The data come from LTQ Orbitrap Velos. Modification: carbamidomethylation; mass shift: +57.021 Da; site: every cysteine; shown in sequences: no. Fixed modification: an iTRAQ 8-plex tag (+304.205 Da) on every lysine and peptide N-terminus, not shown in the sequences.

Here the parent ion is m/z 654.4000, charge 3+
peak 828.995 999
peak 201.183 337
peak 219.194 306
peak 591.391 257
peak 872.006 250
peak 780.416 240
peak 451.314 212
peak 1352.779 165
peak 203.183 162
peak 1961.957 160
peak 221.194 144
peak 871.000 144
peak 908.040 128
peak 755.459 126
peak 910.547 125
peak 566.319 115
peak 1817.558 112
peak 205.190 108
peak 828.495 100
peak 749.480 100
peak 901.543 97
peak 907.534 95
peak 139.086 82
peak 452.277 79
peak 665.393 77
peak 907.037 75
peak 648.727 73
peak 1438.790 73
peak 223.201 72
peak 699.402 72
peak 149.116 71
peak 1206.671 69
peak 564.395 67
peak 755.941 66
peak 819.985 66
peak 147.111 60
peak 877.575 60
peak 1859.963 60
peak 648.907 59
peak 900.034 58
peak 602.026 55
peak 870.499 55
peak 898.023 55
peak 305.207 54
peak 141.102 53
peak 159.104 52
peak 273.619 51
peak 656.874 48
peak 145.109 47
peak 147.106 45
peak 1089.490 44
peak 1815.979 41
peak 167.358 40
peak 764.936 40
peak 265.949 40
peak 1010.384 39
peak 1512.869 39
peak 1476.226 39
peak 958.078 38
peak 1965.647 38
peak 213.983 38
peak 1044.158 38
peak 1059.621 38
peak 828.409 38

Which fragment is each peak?
451.31 is y1 +K; 564.40 is y2 +I; 749.48 is y4 +GQ; 591.39 is y5^2 +K; 648.91 is y6^2 +D; 755.46 is y8^2 +NV; 452.28 is b1 +F; 566.32 is b2 +N; 665.39 is b3 +V; 780.42 is b4 +D; 699.40 is b7^2 +KGQ; 755.94 is b8^2 +I; 648.73 is precursor-NH3^3; 305.21 is tag ion

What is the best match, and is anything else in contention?
FNVDKGQIK - confident